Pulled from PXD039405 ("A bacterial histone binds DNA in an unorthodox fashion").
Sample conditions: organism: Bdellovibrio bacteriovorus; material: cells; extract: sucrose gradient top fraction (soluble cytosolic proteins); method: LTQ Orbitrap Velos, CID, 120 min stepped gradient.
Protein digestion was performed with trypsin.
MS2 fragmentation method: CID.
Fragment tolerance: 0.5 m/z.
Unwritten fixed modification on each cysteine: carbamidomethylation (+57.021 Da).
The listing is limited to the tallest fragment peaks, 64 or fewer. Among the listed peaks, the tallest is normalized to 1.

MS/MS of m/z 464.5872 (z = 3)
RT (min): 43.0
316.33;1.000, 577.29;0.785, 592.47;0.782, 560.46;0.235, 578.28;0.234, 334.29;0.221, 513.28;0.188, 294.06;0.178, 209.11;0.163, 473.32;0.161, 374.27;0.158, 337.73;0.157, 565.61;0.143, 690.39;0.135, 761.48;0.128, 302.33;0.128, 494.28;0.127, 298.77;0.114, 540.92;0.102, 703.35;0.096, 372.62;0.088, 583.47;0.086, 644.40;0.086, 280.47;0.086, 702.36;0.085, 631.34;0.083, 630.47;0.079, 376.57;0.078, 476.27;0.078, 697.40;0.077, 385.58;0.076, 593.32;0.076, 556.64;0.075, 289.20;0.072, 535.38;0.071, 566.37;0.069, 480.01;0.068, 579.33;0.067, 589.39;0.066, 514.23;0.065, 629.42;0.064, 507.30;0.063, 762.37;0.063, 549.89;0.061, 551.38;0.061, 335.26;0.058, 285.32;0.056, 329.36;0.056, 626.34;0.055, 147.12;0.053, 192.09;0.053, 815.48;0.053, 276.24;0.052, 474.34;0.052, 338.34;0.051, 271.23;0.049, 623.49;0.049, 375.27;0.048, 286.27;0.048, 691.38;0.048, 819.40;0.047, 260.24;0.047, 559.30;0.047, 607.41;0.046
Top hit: AHATIHALPSVM(ox)K [99%]
Monoisotopic mass: 1390.7391 Da; Backbone bonds with an ion: 7 of 12; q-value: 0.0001; Protein match: Phosphoglycerate kinase (pgk, P62410); Protein's organism: Bdellovibrio bacteriovorus; Neutral mass: 1390.740 Da
Peak annotations: 147.12 is y1, 209.11 is b2, 289.20 is y5^2, 294.06 is y2, 316.33 is b6^2, 476.27 is b5-H2O, 494.28 is b5, 540.92 is b11-H2O^2, 549.89 is b11^2, 559.30 is y5-H2O, 577.29 is y5, 578.28 is y5 isotope, 583.47 is y11-H2O^2, 592.47 is y11^2, 623.49 is b12^2, 631.34 is b6, 690.39 is y6, 691.38 is y6 isotope, 702.36 is b7, 761.48 is y7, 762.37 is y7 isotope, 815.48 is b8